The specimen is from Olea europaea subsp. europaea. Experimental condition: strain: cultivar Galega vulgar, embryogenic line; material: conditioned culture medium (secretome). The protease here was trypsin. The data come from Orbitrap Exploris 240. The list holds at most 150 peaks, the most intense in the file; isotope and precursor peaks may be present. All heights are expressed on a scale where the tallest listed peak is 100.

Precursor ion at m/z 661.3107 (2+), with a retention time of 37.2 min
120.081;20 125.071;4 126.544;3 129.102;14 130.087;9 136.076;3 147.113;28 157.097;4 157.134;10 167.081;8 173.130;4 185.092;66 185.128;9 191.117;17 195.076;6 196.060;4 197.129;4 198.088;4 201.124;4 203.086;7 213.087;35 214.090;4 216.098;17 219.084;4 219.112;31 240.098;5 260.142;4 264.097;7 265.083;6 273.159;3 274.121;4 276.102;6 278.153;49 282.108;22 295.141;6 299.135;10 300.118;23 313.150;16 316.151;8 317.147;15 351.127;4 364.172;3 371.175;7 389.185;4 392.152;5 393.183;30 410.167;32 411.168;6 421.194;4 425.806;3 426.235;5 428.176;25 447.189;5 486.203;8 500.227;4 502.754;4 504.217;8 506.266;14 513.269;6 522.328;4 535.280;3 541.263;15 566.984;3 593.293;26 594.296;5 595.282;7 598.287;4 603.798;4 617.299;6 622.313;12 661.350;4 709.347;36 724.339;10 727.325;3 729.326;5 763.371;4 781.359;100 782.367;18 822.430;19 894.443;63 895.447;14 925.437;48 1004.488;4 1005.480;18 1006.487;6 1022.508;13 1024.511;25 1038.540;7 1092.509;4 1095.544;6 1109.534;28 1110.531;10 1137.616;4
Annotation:
- y1 +K, 147.11
- y2 +M, 278.15
- y3 +D, 393.18
- y4 +I, 506.27
- y5 +S, 593.29
- y6 +M, 724.34
- y7 +G, 781.36
- y8 +L, 894.44
- y9 +Q, 1022.51
- y10 +S, 1109.53
- y11^2 +P, 603.80
- b2 +DP, 213.09
- b3 +S, 300.12
- b4 +Q, 428.18
- b5 +L, 541.26
- b6 +G, 598.29
- b7 +M, 729.33
- y1-H2O, 129.10
- y1-NH3, 130.09
- y2-H2O, 260.14
- y9-H2O, 1004.49
- y9-NH3, 1005.48
- y9-H2O^2, 502.75
- y10-NH3, 1092.51
- y11-NH3^2, 595.28
- b2-H2O, 195.08
- b3-H2O, 282.11
- b4-H2O, 410.17
- a2, 185.09
- a5, 513.27
- int SI-CO, 173.13
- int SQ-H2O, 198.09
- int SI, 201.12
- int SQ, 216.10
- int GMS, 276.10
- int PSQ-H2O, 295.14
- int PSQ, 313.15
- int SID, 316.15
- int LGMS, 389.19
- int PSQL, 426.24
- int MSID, 447.19
- b2+i, 214.09
- b4-H2O+i, 411.17
- y5+i, 594.30
- y7+i, 782.37
- y8+i, 895.45
- y9-NH3+i, 1006.49
- y10+i, 1110.53
Assignment: DPSQLGMSIDMK (99%)
Molecular formula: C54H92N14O20S2
Mass error: +1.1 ppm
Share of listed intensity explained: 66%
Bond coverage: 11 of 11
Protein match: Bifunctional inhibitor/plant lipid transfer protein/seed storage helical domain-containing protein (OLEA9_A080790, A0A8S0UXH5)
Species: Olea europaea
Precursor neutral mass: 1320.607 Da
Order not fixed by the main ion series: none